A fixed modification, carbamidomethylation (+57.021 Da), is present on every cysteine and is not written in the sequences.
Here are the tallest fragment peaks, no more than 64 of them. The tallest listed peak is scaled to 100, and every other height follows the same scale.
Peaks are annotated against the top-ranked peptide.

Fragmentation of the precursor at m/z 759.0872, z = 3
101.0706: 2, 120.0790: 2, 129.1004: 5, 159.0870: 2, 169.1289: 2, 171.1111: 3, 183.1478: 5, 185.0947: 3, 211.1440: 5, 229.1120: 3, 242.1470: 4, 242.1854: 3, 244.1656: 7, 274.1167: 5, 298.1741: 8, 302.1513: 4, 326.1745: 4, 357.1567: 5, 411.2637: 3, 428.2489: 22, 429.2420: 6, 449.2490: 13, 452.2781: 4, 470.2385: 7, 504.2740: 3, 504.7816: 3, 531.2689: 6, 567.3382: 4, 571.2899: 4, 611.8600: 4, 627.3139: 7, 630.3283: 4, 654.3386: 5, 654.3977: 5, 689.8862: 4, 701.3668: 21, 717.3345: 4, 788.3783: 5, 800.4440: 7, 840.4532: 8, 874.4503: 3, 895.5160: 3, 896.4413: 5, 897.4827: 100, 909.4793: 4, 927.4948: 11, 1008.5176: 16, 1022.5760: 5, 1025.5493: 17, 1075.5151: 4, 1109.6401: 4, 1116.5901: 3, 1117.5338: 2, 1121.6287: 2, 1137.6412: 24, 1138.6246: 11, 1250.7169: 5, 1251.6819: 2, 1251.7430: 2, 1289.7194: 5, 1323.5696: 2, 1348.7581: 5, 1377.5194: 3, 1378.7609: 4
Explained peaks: 244.17 = y2, 428.25 = y4, 701.37 = y6, 800.44 = y7, 897.48 = y8, 449.25 = y8^2, 1025.55 = y9, 1138.62 = y10, 1348.76 = y12, 242.19 = b2, 840.45 = b7, 927.49 = b8, 1137.64 = b10, 1250.72 = b11, 1378.76 = b12, 689.89 = b12^2, 129.10 = y1-H2O, 1008.52 = y9-NH3, 504.27 = y9-H2O^2, 909.48 = b8-H2O, 1109.64 = a10, 183.15 = internal-PI-CO, 211.14 = internal-PI, 274.12 = internal-SW, 298.17 = internal-PIS, 357.16 = internal-PVC, 571.29 = internal-PISWS, 101.07 = imm. Q
Sequences that fit:
* LKDPISWSPLIQPVCLPSPK (99%)
Modified residues: only the fixed ones; Elemental formula: C106H171N25O28S; Calculated mass: 2274.2446 Da; Mass error: -2.1 ppm; Share of listed intensity explained: 71%; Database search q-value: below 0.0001; Measured neutral mass: 2274.240 Da

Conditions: The analysed material came from Sus scrofa domesticus. The digesting enzyme was trypsin. Mass spectrometer: TripleTOF 5600.